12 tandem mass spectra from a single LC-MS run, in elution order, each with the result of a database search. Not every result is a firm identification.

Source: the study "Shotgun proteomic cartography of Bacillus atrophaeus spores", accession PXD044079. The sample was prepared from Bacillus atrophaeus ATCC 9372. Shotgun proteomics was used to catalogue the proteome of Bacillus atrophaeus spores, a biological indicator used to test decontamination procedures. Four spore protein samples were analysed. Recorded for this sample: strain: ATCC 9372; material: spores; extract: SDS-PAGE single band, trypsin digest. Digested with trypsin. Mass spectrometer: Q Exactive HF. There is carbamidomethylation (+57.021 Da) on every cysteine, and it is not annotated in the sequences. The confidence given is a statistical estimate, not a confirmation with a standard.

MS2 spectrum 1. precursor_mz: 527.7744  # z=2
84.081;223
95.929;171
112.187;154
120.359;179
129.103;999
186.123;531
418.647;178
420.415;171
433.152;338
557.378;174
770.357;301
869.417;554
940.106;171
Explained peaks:
- 129.10: y1-H2O+
- 869.42: y7+
- 186.12: b2+
- 770.36: y6+
- 84.08: imm(K-NH3)
ID: GKVYETTEK
Estimated confidence: 90%
Neutral mass: 1053.534 Da
Stretches of unproven order: G1-K2, Y4-K9

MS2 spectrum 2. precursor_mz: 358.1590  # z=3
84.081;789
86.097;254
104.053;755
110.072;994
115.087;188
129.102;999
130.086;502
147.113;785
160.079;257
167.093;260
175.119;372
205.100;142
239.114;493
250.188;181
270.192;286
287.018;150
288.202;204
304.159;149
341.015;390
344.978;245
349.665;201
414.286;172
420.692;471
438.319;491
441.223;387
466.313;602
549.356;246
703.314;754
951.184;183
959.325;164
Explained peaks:
- 110.07: imm(H)
- 104.05: imm(M)
- 703.31: y5+
- 420.69: y6++
- 441.22: y3+
- 175.12: y1+
- 304.16: y2+
- 205.10: a2+
ID: MTHFDHER
Estimated confidence: 99%
Neutral mass: 1071.455 Da
Stretches of unproven order: M1-T2, F4-D5

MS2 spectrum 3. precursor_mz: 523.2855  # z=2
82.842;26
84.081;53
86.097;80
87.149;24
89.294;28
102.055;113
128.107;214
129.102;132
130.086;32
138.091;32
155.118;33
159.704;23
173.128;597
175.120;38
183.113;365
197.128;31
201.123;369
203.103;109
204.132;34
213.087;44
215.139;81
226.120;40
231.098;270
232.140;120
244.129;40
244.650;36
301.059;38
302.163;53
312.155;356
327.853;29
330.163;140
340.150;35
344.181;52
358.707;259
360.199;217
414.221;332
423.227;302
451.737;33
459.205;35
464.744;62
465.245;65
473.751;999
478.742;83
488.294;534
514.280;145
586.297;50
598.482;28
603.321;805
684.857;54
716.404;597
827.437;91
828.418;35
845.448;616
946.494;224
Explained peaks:
- 473.75: y8++
- 603.32: y5+
- 845.45: y7+
- 173.13: a2+
- 716.40: y6+
- 488.29: y4+
- 201.12: b2+
- 183.11: b2-H2O+
- 312.16: b3-H2O+
- 414.22: y7-H2O++
- 423.23: y7++
- 231.10: internal TE
- 358.71: y6++
- 946.49: y8+
- 360.20: y3+
- 514.28: p-H2O++
- 330.16: b3+
- 232.14: y2+
- 102.06: imm(E)
- 203.10: internal TE-CO
- 827.44: y7-H2O+
- 86.10: imm(L/I)
- 465.25: y8-H2O++ isotope
- 464.74: y8-H2O++
- 84.08: imm(K-NH3)
- 302.16: y5++
- 344.18: internal TEI
- 586.30: y5-NH3+
- 213.09: internal TE-H2O
- 244.13: internal DK
- 175.12: y1+
- 244.65: y4++
- 459.21: internal TEID
- 828.42: y7-NH3+
ID: VTEIDKQGR
Estimated confidence: 99%
Neutral mass: 1044.556 Da
Stretches of unproven order: none

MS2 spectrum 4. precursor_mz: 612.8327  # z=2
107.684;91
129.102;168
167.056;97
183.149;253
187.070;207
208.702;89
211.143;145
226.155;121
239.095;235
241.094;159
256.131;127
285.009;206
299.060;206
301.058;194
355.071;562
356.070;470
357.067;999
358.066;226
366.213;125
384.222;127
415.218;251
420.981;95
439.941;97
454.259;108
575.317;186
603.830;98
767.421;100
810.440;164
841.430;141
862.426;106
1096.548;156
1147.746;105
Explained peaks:
- 415.22: y4+
- 187.07: y2-H2O+
- 575.32: b11++
- 810.44: b8+
- 1096.55: y11+
- 841.43: y8+
- 384.22: b4+
- 366.21: b4-H2O+
- 226.16: b2+
- 454.26: b9++
- 603.83: p-H2O++
ID: KPGTPNKSPIEG
Estimated confidence: 99%
Neutral mass: 1223.651 Da
Stretches of unproven order: G3-T4, P5-S8, I10-E11

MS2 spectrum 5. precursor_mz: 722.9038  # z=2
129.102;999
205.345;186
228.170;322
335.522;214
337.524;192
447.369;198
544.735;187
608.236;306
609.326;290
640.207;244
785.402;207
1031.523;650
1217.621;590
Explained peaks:
- 129.10: y1-H2O+
- 1031.52: y9+
- 1217.62: y11+
- 228.17: b2+
- 609.33: y11++
ID: VKSVLEEAKEQGK
Estimated confidence: 60%
Neutral mass: 1443.793 Da

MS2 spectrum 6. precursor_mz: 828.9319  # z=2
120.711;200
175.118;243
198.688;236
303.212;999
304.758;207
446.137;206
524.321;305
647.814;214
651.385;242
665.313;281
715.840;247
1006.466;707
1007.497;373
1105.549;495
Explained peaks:
- 303.21: y2+
- 1006.47: y9+
- 1105.55: y10+
- 665.31: y12++
- 715.84: y13++
- 175.12: y1+
- 651.39: b6+
ID: LITSHVSEDVSADKR
Estimated confidence: 90%
Neutral mass: 1655.849 Da
Stretches of unproven order: S4-H5, S7-D13

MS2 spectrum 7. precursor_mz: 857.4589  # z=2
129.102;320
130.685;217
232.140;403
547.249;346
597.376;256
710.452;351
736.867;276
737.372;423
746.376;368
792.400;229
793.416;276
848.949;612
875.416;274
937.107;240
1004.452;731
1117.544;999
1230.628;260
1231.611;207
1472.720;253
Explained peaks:
- 1117.54: y10+
- 1004.45: y9+
- 848.95: p-NH3++
- 737.37: y13++ isotope
- 232.14: y2+
- 746.38: y7+
- 710.45: b6+
- 547.25: y5+
- 793.42: y14++
- 736.87: y13++
- 875.42: y8+
- 1230.63: y11+
- 597.38: b5+
- 1472.72: y13+
ID: KLNQLIEEAKGEEGR
Estimated confidence: 99%
Neutral mass: 1712.903 Da
Stretches of unproven order: N3-Q4, A9-K10, G11-E13, G14-R15

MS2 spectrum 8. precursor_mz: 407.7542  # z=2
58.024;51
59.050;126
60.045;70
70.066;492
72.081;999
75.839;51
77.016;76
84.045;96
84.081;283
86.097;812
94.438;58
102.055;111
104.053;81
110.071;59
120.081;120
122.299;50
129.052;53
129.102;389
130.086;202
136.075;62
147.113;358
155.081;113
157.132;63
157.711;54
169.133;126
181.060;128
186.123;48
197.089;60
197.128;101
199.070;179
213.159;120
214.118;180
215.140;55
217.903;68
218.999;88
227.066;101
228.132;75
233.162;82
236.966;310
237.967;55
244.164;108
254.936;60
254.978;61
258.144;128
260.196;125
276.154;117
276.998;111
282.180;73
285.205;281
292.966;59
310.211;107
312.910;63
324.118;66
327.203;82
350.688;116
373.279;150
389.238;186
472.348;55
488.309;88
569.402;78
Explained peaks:
- 72.08: imm(V)
- 86.10: imm(L/I)
- 129.10: y1-H2O+
- 147.11: y1+
- 84.08: imm(K-NH3)
- 130.09: y1-NH3+
- 389.24: y3+
- 214.12: b2+
- 258.14: y2-H2O+
- 276.15: y2+
- 102.06: imm(E)
- 84.05: imm(E-H2O)
- 488.31: y4+
- 327.20: b3+
- 197.09: b2-NH3+
- 186.12: a2+
ID: VNIVIEK
Estimated confidence: 98%
Neutral mass: 813.494 Da
Stretches of unproven order: V1-N2

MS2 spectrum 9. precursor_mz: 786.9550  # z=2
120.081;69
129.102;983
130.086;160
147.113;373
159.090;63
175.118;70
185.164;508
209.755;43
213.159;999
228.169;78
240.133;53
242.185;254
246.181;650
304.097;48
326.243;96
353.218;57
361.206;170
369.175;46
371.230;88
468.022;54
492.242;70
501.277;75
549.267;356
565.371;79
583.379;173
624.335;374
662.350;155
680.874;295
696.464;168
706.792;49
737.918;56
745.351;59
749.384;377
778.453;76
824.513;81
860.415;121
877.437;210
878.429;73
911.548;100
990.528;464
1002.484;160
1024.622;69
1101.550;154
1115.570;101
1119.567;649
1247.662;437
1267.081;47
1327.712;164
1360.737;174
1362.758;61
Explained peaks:
- 213.16: b2+
- 129.10: y1-H2O+
- 246.18: y2+
- 1119.57: y10+
- 185.16: a2+
- 990.53: y9+
- 1247.66: y11+
- 749.38: y7+
- 624.34: y11++
- 147.11: y1+
- 549.27: y5+
- 680.87: y12++
- 242.19: internal IK
- 877.44: y8+
- 1360.74: y12+
- 583.38: b5+
- 361.21: y3+
- 696.46: b6+
- 1327.71: b12+
- 130.09: y1-NH3+
- 662.35: y6+
- 1101.55: y10-H2O+
- 860.42: y8-NH3+
- 911.55: b8+
- 326.24: b3+
- 371.23: internal IKE
- 824.51: b7+
- 565.37: b5-H2O+
- 228.17: y2-H2O+
- 492.24: y4+
- 1024.62: b9+
- 353.22: internal IKE-H2O
- 304.10: internal GMD
ID: VLIKELQSLGMDVK
Estimated confidence: 99%
Neutral mass: 1571.895 Da
Stretches of unproven order: V1-L2

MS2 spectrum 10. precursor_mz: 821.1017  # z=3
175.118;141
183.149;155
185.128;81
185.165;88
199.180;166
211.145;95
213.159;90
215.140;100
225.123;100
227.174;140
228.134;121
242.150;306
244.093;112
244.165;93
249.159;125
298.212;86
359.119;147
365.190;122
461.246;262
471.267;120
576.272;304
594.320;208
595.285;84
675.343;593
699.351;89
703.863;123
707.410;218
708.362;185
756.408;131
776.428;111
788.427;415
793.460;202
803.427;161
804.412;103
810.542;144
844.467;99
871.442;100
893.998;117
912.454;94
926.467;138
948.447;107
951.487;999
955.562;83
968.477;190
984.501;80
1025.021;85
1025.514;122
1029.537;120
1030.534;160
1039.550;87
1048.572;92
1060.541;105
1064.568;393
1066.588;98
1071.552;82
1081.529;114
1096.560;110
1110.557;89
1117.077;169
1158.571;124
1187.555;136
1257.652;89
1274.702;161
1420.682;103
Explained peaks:
- 951.49: y9+
- 675.34: y7+
- 788.43: y8+
- 1064.57: y10+
- 242.15: b2+
- 576.27: y6+
- 461.25: y5+
- 199.18: internal LI-CO
- 1274.70: y12+
- 183.15: internal PL-CO
- 175.12: y1+
- 227.17: internal LI
- 1187.56: b10+
- 228.13: internal LN
- 225.12: b2-NH3+
- 211.15: internal PL
- 213.16: internal LV
- 1110.56: y20++
- 699.35: b12++
- 185.17: internal LV-CO
- 1071.55: b19-NH3++
ID: IQETAEKLNCPLIYLVDSAGAR
Estimated confidence: 90%
Neutral mass: 2460.283 Da
Stretches of unproven order: I1-Q2, E3-C10, P11-L12, S18-A21

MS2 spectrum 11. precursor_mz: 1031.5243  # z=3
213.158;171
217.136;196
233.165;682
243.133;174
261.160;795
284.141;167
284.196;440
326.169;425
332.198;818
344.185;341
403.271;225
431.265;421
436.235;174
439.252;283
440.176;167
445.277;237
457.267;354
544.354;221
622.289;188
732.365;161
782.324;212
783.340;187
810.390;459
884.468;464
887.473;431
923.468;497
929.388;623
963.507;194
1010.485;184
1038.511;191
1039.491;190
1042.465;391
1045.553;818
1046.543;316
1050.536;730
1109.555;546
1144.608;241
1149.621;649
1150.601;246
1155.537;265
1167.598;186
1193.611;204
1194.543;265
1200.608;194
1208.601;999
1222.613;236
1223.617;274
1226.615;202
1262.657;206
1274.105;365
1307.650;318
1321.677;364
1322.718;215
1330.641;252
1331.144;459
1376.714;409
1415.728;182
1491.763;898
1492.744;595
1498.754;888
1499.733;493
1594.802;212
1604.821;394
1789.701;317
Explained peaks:
- 1498.75: y12+
- 1149.62: b11-H2O+
- 929.39: y7+
- 884.47: b9+
- 887.47: b17-NH3++
- 1042.47: y8+
- 1155.54: y9+
- 1150.60: b11-NH3+
- 1594.80: b15+
- 782.32: y6+
- 1262.66: b23-H2O++
- 963.51: b10-H2O+
- 622.29: y5+
- 1167.60: b11+
- 436.24: y3+
ID: KISELAGGQPWIDQAPVFLLFCADFNR
Estimated confidence: 90%
Neutral mass: 3091.551 Da
Stretches of unproven order: K1-Q9, P10-W11, I12-A15, P16-F18, A23-D24, F25-R27

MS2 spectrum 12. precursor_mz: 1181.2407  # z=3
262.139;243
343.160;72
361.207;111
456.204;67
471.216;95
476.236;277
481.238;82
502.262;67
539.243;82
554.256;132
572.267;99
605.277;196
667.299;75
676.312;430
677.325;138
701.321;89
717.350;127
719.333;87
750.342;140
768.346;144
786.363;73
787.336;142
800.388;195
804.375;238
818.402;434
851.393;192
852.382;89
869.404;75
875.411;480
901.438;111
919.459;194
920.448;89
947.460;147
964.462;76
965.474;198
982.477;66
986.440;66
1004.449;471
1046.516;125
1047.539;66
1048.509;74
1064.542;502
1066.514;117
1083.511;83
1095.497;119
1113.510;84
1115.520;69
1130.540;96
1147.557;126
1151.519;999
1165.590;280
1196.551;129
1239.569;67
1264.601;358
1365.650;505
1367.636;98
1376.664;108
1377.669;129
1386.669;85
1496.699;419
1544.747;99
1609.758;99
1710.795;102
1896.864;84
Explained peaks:
- 1151.52: y10+
- 1365.65: y12+
- 1064.54: b11+
- 875.41: y8+
- 1004.45: y9+
- 818.40: b9+
- 676.31: y6+
- 1496.70: y13+
- 1264.60: y11+
- 1165.59: b12+
- 476.24: y4+
- 262.14: y2+
- 804.38: y7+
- 965.47: b10+
- 605.28: y5+
- 800.39: b9-H2O+
- 947.46: b10-H2O+
- 787.34: y7-NH3+
- 1377.67: b14+ isotope
- 717.35: b8+
- 1147.56: b12-H2O+
- 1046.52: b11-H2O+
- 361.21: y3+
- 1376.66: b14+
- 1710.80: y15+
- 1609.76: y14+
- 1544.75: b16+
- 471.22: internal PSASGA
- 920.45: y16++
- 1896.86: y17+
- 1083.51: y20++
- 481.24: internal PNPAT
- 786.36: y7-H2O+
- 343.16: internal PSAS
- 1239.57: y23++
- 456.20: internal PATGE
- 502.26: b5+
- 986.44: y9-H2O+
ID: FVPSASGATFVTPNPATGETLMTLFEAQAEDVDK
Estimated confidence: 99%
Neutral mass: 3540.700 Da
Stretches of unproven order: F1-A5, S6-A8, P13-N14, P15-A16, D33-K34